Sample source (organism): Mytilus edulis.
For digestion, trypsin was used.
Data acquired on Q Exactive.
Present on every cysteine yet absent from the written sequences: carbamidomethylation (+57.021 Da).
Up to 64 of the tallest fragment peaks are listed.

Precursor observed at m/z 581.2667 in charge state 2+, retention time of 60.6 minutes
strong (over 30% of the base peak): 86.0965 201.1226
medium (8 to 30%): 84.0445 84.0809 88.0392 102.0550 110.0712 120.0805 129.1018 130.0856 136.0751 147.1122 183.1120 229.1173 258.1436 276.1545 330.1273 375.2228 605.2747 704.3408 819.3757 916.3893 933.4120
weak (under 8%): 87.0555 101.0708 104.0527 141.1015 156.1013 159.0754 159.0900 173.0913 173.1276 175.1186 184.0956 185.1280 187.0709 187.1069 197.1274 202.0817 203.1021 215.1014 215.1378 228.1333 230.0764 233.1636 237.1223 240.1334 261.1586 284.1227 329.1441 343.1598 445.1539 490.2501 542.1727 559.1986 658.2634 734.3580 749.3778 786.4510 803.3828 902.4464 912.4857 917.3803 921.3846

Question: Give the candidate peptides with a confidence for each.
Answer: DLNDVDDVEK
Estimated probability: 99%
Alternative assignments: none

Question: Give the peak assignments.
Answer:
  84.0445 immonium E-H2O
  84.0809 immonium K-NH3
  86.0965 immonium L/I
  87.0555 immonium N
  88.0392 a1+
  102.0550 immonium E
  129.1018 y1-H2O+
  130.0856 y1-NH3+
  147.1122 y1+
  187.1069 int(DV-CO)
  201.1226 a2+
  202.0817 int(ND-CO)
  215.1014 int(DV)
  228.1333 int(LN)
  229.1173 b2+
  230.0764 int(ND)
  258.1436 y2-H2O+
  276.1545 y2+
  329.1441 int(NDV)
  330.1273 int(DVD)
  343.1598 b3+
  375.2228 y3+
  445.1539 int(DVDD)
  490.2501 y4+
  605.2747 y5+
  704.3408 y6+
  819.3757 y7+
  916.3893 y8-NH3+
  933.4120 y8+

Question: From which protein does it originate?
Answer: Inorganic pyrophosphatase (MEDL_43869, A0A8S3TC42), residues 185 to 194.

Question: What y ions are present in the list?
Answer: y1, y2, y3, y4, y5, y6, y7 and y8.

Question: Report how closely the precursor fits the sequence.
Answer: Using the theoretical m/z of 581.2671, one obtains an error of -0.7 ppm.

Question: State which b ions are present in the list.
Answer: b2 and b3.